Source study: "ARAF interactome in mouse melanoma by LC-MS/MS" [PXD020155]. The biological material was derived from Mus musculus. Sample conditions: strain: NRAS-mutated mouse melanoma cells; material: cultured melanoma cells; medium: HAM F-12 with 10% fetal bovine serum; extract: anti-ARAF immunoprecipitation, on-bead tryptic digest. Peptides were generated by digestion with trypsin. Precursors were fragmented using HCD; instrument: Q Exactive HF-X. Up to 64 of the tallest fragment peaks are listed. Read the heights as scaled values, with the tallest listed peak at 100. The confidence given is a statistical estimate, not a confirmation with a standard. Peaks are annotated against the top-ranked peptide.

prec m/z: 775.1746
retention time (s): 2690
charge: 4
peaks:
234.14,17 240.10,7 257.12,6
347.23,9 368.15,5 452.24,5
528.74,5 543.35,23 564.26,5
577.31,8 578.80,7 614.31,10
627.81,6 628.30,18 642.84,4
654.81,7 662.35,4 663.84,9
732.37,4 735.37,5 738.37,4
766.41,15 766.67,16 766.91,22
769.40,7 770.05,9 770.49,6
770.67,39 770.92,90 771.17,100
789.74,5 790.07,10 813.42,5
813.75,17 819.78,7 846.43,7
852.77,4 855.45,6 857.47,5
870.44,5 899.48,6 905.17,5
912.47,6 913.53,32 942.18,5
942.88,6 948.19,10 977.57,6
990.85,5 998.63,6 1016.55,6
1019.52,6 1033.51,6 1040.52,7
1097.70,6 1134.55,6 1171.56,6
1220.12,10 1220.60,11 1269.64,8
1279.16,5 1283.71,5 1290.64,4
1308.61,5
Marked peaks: 234.14: y2, 347.23: y3, 543.35: y5, 913.53: y18 2+, 977.57: y19 2+, 905.17: y26 3+, 257.12: b2, 240.10: b2-NH3, 368.15: b3-NH3, 528.74: b9-NH3 2+, 564.26: b10-NH3 2+, 627.81: b11-H2O 2+, 628.30: b11-NH3 2+, 1220.12: b23-NH3 2+, 1269.64: b24-NH3 2+, 770.67: parent-H2O 4+, 770.92: parent-NH3 4+, 771.17: parent-NH3 4+ isotope
Best candidate: QQQQQHASHAKPSSRPVVFSVGAVPVLSK (very likely)
Precursor mass error: +3.6 ppm
Matched intensity: 54%
Source protein: Selenocysteine insertion sequence-binding protein 2 (Secisbp2, Q3U1C4)
Species: Mus musculus